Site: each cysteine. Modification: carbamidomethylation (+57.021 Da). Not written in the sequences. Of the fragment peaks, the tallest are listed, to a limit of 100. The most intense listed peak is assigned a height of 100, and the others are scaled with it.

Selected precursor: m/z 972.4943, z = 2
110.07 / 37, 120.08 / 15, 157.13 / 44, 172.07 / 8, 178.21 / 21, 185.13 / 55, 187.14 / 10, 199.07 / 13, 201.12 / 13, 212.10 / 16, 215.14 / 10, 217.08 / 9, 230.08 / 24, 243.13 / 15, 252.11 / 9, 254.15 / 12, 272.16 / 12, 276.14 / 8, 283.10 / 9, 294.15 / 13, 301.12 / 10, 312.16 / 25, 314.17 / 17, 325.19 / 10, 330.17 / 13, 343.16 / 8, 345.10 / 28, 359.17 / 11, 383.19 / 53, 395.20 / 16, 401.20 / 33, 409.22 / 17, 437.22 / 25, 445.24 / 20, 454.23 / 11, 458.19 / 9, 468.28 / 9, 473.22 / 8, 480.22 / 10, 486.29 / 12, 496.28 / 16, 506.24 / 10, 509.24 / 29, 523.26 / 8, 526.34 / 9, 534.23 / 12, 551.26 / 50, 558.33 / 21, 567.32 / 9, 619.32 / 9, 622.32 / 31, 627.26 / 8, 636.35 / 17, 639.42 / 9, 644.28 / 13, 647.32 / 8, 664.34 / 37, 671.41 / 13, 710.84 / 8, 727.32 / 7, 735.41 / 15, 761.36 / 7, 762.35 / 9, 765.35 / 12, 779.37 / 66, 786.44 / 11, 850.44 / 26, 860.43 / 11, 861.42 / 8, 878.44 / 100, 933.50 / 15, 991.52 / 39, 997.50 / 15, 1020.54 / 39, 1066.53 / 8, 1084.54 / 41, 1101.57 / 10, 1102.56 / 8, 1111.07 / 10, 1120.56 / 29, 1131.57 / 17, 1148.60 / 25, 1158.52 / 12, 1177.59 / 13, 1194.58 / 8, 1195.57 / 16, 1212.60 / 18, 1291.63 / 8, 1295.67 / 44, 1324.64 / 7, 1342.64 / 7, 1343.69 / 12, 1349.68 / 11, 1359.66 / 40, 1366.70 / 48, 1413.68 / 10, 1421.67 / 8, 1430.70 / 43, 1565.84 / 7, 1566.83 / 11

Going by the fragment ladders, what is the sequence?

For the precursor at m/z 972.4943 in charge state 2+, the neutral mass is 1942.974 Da.

In the y series, reading runs from the C-terminus and begins at water plus a proton (19.018):
y2 294.15: +275.13 = a gap consistent with F + Q, or K + M(+15.99)
y3 395.20: +101.05 = T
y4 509.24: +114.04 = N
y5 622.32: +113.08 = L/I
y6 735.41: +113.09 = L/I
y7 850.44: +115.03 = D
y8 997.50: +147.06 = F
y9 1084.54: +87.04 = S
y10 1212.60: +128.06 = Q
y11 1359.66: +147.06 = F
y12 1430.70: +71.04 = A
MH+ minus the last y ion: 513.28 = a gap, not read here

b ladder from the N-terminus, baseline proton = 1.007:
b2 185.13: +184.12 = a gap consistent with A + L/I
b3 314.17: +129.04 = E
b4 401.20: +87.03 = S

Across the two ladders, b 401.20 to the complement of y 1430.70: 113.09 = L/I

So far the sequence reads [184.12 Da]ESLAFQSFDLLNT[275.13 Da], with masses in place of the unread parts. Read L as L or I.

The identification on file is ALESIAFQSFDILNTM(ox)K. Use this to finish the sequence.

184.12: AL, 184.121 by calculation
275.13: M(ox)K, 275.130 by calculation
Whole peptide: calculated 1942.971 Da, measured 1942.974.

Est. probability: 99%
Interpreted peaks: 120.08 imm. F, 157.13 a2, 185.13 b2, 254.15 int SIA-H2O, 272.16 int SIA, 276.14 y2-H2O, 294.15 y2, 312.16 int LES-H2O, 314.17 b3, 330.17 int LES, 383.19 b4-H2O, 395.20 y3, 401.20 b4, 445.24 y4-CH4SO, 496.28 b5-H2O, 509.24 y4, 558.33 y5-CH4SO, 567.32 b6-H2O, 622.32 y5, 671.41 y6-CH4SO, 735.41 y6, 786.44 y7-CH4SO, 850.44 y7, 933.50 y8-CH4SO, 997.50 y8, 1020.54 y9-CH4SO, 1066.53 y9-H2O, 1084.54 y9, 1148.60 y10-CH4SO, 1194.58 y10-H2O, 1195.57 y10-NH3, 1212.60 y10, 1295.67 y11-CH4SO, 1342.64 y11-NH3, 1359.66 y11, 1366.70 y12-CH4SO, 1413.68 y12-NH3, 1430.70 y12, 1566.83 y14-CH4SO